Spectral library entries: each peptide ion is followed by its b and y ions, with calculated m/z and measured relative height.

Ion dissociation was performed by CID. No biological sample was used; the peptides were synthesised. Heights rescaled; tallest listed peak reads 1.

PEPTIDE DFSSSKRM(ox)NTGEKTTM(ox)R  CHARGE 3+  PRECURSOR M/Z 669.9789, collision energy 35
263.103 | 0.17 b2
322.154 | 0.03 y2
326.650 | 0.07 b6^2+
326.676 | 0.07 y5^2+
350.135 | 0.09 b3
391.197 | 0.04 y6^2+
419.708 | 0.08 y7^2+
423.202 | 0.02 y3
470.232 | 0.04 y8^2+
478.219 | 0.07 b8^2+
524.199 | 0.36 b5
524.250 | 0.36 y4
527.253 | 0.08 y9^2+
535.240 | 0.08 b9^2+
585.764 | 0.06 b10^2+
600.771 | 0.04 y10^2+
614.275 | 0.23 b11^2+
652.294 | 1.00 b6
652.345 | 1.00 y5
678.796 | 0.16 b12^2+
678.822 | 0.16 y11^2+
742.844 | 0.63 b13^2+
742.869 | 0.63 y12^2+
781.387 | 0.08 y6
786.385 | 0.13 y13^2+
793.367 | 0.06 b14^2+
808.395 | 0.09 b7
829.901 | 0.16 y14^2+
838.409 | 0.27 y7
873.417 | 0.76 y15^2+
917.409 | 0.12 b16^2+
939.456 | 0.04 y8
1053.499 | 0.01 y9
1069.473 | 0.02 b9

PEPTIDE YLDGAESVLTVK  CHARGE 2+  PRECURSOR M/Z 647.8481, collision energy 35
246.181 | 0.03 y2
277.155 | 0.17 b2
347.229 | 0.13 y3
388.232 | 0.01 y7^2+
392.182 | 0.11 b3
449.203 | 0.02 b4
452.261 | 0.01 y9^2+
460.313 | 0.11 y4
509.774 | 0.01 y10^2+
520.240 | 0.10 b5
559.381 | 0.05 y5
566.316 | 0.02 y11^2+
736.315 | 0.02 b7
775.456 | 0.33 y7
835.383 | 0.04 b8
846.493 | 0.09 y8
903.515 | 0.24 y9
948.467 | 0.08 b9
1018.542 | 1.00 y10
1049.515 | 0.02 b10
1131.626 | 0.05 y11
1148.583 | 0.03 b11

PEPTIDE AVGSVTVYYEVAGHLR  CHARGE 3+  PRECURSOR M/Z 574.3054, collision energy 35
171.113 | 0.02 b2
175.119 | 0.01 y1
213.135 | 0.01 y3^2+
228.134 | 0.01 b3
241.645 | 0.01 y4^2+
277.164 | 0.01 y5^2+
288.203 | 0.01 y2
315.166 | 0.01 b4
391.219 | 0.01 y7^2+
414.235 | 0.01 b5
425.262 | 0.01 y3
472.751 | 0.01 y8^2+
482.283 | 0.01 y4
515.282 | 0.01 b6
554.283 | 0.02 y9^2+
603.817 | 0.01 y10^2+
614.351 | 0.01 b7
652.389 | 0.01 y6
654.341 | 0.07 y11^2+
703.875 | 0.05 y12^2+
717.357 | 0.01 b14^2+
747.391 | 0.03 y13^2+
775.902 | 1.00 y14^2+
781.432 | 0.01 y7
825.436 | 0.01 y15^2+
944.495 | 0.01 y8
1069.520 | 0.01 b10
1107.558 | 0.01 y9
1168.589 | 0.01 b11

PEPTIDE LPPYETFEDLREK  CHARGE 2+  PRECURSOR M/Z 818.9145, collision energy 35
276.155 | 0.01 y2
308.197 | 0.01 b3
395.209 | 0.01 y6^2+
432.257 | 0.02 y3
471.260 | 0.01 b4
519.267 | 0.01 y8^2+
545.341 | 0.18 y4
583.788 | 0.01 y9^2+
600.303 | 0.04 b5
660.367 | 0.04 y5
665.320 | 0.01 y10^2+
681.340 | 0.01 b11^2+
701.350 | 0.02 b6
713.846 | 0.37 y11^2+
745.862 | 0.03 b12^2+
762.372 | 1.00 y12^2+
789.410 | 0.04 y6
848.419 | 0.02 b7
936.479 | 0.05 y7
977.461 | 0.03 b8
1037.526 | 0.11 y8
1092.488 | 0.10 b9
1166.569 | 0.04 y9
1205.573 | 0.01 b10
1329.632 | 0.03 y10
1361.674 | 0.02 b11
1426.685 | 0.33 y11
1490.716 | 0.01 b12
1523.738 | 0.01 y12

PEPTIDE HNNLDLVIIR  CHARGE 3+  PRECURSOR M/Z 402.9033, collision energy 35
126.558 | 0.01 b2^2+
144.605 | 0.01 y2^2+
175.119 | 0.95 y1
183.580 | 0.03 b3^2+
201.147 | 0.27 y3^2+
240.122 | 0.11 b4^2+
250.681 | 0.37 y4^2+
252.109 | 0.03 b2
288.203 | 0.61 y2
297.635 | 0.28 b5^2+
307.223 | 0.44 y5^2+
354.177 | 0.75 b6^2+
364.737 | 0.10 y6^2+
366.152 | 0.29 b3
401.287 | 0.01 y3
421.279 | 0.03 y7^2+
460.253 | 0.47 b8^2+
478.300 | 0.04 y8^2+
479.236 | 0.09 b4
500.355 | 0.75 y4
516.795 | 0.06 b9^2+
535.322 | 0.08 y9^2+
594.263 | 0.69 b5
613.440 | 0.19 y5
707.347 | 1.00 b6
728.466 | 0.09 y6
806.416 | 0.10 b7
919.500 | 0.01 b8
955.594 | 0.01 y8

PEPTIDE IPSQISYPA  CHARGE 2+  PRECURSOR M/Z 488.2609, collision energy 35
187.108 | 0.66 y2
211.144 | 0.04 b2
298.176 | 0.15 b3
350.171 | 0.14 y3
426.235 | 0.10 b4
437.203 | 0.22 y4
539.319 | 0.26 b5
550.287 | 0.01 y5
626.351 | 0.15 b6
678.346 | 0.03 y6
765.378 | 0.01 y7
789.414 | 1.00 b7
862.430 | 0.03 y8
886.467 | 0.03 b8

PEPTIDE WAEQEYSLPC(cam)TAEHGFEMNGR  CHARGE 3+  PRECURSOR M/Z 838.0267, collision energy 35
258.124 | 0.03 b2
346.183 | 0.01 y3
377.171 | 0.01 y6^2+
387.166 | 0.05 b3
405.682 | 0.01 y7^2+
474.211 | 0.03 y8^2+
477.224 | 0.03 y4
515.225 | 0.04 b4
574.251 | 0.07 y10^2+
606.266 | 0.02 y5
624.775 | 0.02 y11^2+
644.267 | 0.07 b5
753.317 | 1.00 y13^2+
753.335 | 1.00 y6
807.331 | 0.12 b6
809.859 | 0.29 y14^2+
810.356 | 0.23 y7
853.375 | 0.38 y15^2+
880.373 | 0.02 b15^2+
894.363 | 0.03 b7
934.906 | 0.72 y16^2+
947.415 | 0.06 y8
999.428 | 0.36 y17^2+
1007.447 | 0.08 b8
1018.428 | 0.02 b17^2+
1063.457 | 0.25 y18^2+
1076.458 | 0.02 y9
1104.500 | 0.02 b9
1127.978 | 0.43 y19^2+
1147.495 | 0.02 y10
1163.497 | 0.14 y20^2+
1169.481 | 0.02 b20^2+
1248.543 | 0.02 y11
1264.530 | 0.01 b10
1365.578 | 0.01 b11
1408.573 | 0.01 y12
1436.615 | 0.01 b12
1505.626 | 0.02 y13
1565.658 | 0.01 b13

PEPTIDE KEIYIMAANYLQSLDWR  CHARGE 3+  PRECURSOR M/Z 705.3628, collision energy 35
258.145 | 0.02 b2
267.650 | 0.01 b4^2+
295.158 | 0.01 y4^2+
324.192 | 0.01 b5^2+
361.198 | 0.41 y2
371.229 | 0.04 b3
402.704 | 0.07 y6^2+
425.231 | 0.07 b7^2+
459.246 | 0.11 y7^2+
460.749 | 0.05 b8^2+
476.225 | 0.53 y3
517.771 | 0.05 b9^2+
534.292 | 0.18 b4
540.777 | 0.12 y8^2+
589.309 | 0.33 y4
597.799 | 0.21 y9^2+
599.302 | 0.72 b10^2+
633.317 | 0.28 y10^2+
647.376 | 0.44 b5
655.844 | 0.40 b11^2+
668.836 | 0.26 y11^2+
676.341 | 1.00 y5
719.874 | 0.13 b12^2+
734.356 | 0.14 y12^2+
763.390 | 0.38 b13^2+
778.417 | 0.19 b6
790.898 | 0.09 y13^2+
804.400 | 0.84 y6
819.932 | 0.24 b14^2+
849.454 | 0.13 b7
872.430 | 0.11 y14^2+
877.445 | 0.58 b15^2+
917.484 | 0.34 y7
920.491 | 0.17 b8
928.972 | 0.09 y15^2+
970.485 | 0.30 b16^2+
993.493 | 0.32 y16^2+
1034.534 | 0.11 b9
1080.547 | 0.05 y8
1194.590 | 0.04 y9
1197.597 | 0.17 b10
1265.627 | 0.03 y10
1310.681 | 0.06 b11
1336.664 | 0.01 y11
1467.705 | 0.01 y12

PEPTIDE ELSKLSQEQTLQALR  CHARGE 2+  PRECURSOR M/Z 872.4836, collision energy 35
288.203 | 0.03 y2
330.166 | 0.03 b3
359.240 | 0.11 y3
415.248 | 0.01 y7^2+
458.243 | 0.07 b8^2+
458.261 | 0.07 b4
487.299 | 0.15 y4
571.345 | 0.13 b5
587.315 | 0.11 y10^2+
600.383 | 0.13 y5
629.338 | 0.02 b11^2+
643.857 | 0.02 y11^2+
658.377 | 0.08 b6
693.367 | 0.03 b12^2+
701.430 | 0.22 y6
707.904 | 0.29 y12^2+
728.886 | 0.05 b13^2+
751.420 | 0.45 y13^2+
785.428 | 0.14 b14^2+
786.436 | 0.10 b7
807.962 | 0.42 y14^2+
829.489 | 0.40 y7
915.478 | 0.10 b8
958.532 | 0.27 y8
1043.537 | 0.04 b9
1086.590 | 0.21 y9
1144.584 | 0.03 b10
1173.622 | 1.00 y10
1257.668 | 0.09 b11
1286.706 | 0.46 y11
1385.727 | 0.05 b12
1414.801 | 0.02 y12
1456.764 | 0.04 b13
1501.833 | 0.02 y13
1569.848 | 0.08 b14
1614.917 | 0.02 y14